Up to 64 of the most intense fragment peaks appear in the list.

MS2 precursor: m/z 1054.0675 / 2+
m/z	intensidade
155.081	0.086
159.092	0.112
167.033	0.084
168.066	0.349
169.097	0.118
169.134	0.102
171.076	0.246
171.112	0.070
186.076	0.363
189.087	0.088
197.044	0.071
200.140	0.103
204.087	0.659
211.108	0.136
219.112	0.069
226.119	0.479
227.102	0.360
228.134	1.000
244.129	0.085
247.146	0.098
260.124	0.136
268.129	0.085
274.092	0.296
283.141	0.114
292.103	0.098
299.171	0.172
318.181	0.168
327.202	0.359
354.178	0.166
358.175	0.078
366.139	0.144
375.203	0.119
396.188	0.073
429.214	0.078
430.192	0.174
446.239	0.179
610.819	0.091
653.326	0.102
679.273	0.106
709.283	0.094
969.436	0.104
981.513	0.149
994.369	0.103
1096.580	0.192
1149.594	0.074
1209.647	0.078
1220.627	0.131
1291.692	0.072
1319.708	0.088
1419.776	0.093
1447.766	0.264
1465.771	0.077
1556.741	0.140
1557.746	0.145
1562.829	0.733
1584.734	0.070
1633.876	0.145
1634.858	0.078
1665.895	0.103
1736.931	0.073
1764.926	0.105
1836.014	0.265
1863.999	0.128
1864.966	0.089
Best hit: VQVFAPANALPARSEAAAVQP, 90%
Mods: none
Elemental formula: C94H151N27O28
Share of listed intensity explained: 51%
Bonds covered: 9 of 20
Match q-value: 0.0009
From protein: Phosphoinositide-3-kinase-interacting protein 1 (PIK3IP1, Q96FE7)
Residues: 128-148
Taxon: Homo sapiens
Fragment assignments:
- 228.134: b2
- 1562.829: y16
- 226.119: y2-H2O
- 227.102: y2-NH3
- 327.202: b3
- 1836.014: a19
- 1447.766: y15-H2O
- 1096.580: y11
- 446.239: int(QVFA)
- 299.171: int(NAL)
- 318.181: int(VFA)
- 354.178: int(APAN)
- 981.513: y10-H2O
- 1633.876: y17
- 211.108: b2-NH3
- 1863.999: b19
- 375.203: int(QVF)
- 283.141: int(PAN)
- 1764.926: b18
- 200.140: a2
- 244.129: y2
- 1209.647: y12
- 1465.771: y15

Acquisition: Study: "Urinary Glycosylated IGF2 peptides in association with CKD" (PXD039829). The sample derives from Homo sapiens. Experimental condition: material: urine; method: CE-MS/MS, Orbitrap Velos, positive mode, HCD. Protease digestion: not performed.